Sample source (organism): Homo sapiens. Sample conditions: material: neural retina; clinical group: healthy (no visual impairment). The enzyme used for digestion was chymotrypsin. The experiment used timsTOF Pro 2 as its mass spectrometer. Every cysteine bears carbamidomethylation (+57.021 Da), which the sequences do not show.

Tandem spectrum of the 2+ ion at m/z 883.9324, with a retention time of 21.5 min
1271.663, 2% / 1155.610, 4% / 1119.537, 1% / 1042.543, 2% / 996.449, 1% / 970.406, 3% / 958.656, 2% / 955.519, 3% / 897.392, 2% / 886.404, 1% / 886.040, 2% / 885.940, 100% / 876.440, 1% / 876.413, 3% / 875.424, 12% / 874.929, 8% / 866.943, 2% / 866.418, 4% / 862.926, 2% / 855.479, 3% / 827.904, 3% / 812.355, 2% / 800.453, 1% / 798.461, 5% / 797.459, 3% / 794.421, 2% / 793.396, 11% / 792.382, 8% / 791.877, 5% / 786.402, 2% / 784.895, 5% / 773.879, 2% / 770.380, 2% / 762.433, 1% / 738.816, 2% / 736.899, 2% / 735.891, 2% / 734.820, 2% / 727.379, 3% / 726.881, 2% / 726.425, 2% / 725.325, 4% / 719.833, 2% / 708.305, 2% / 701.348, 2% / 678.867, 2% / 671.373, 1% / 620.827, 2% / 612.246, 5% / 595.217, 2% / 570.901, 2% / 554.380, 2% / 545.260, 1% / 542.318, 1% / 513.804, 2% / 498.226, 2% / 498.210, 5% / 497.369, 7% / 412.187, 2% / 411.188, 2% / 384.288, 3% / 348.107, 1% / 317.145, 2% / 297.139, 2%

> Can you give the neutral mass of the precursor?
Multiplying (m/z − 1.00728) by 2 gives a neutral mass of 1765.850 Da.

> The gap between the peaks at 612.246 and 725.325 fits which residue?
gap=113.079; residue=leucine or isoleucine (L/I); residue mass=113.084

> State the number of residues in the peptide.
18 residues.

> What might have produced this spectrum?
1) IAAKIGGDAGTSLNSNDY, 99%

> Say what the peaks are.
875.42 prec-NH3++, 793.40 b17++, 792.38 y16++ M+1, 874.93 prec-H2O++, 497.37 b5+, 791.88 y16++, 612.25 y5+, 784.90 b17-NH3++, 1155.61 b13+, 725.33 y6+, 970.41 y9+, 955.52 b11+, 727.38 b16-NH3++, 797.46 b9+, 317.15 AGTS internal, 678.87 b15++, 726.43 b8+, 735.89 b16++, 554.38 b6+, 812.36 y7+, 1042.54 b12+, 595.22 y5-NH3+, 708.31 y6-NH3+, 726.88 b16-H2O++

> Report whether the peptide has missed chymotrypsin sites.
Missed after L13; count 1.

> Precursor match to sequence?
Calc. m/z 883.9314, error +1.1 ppm.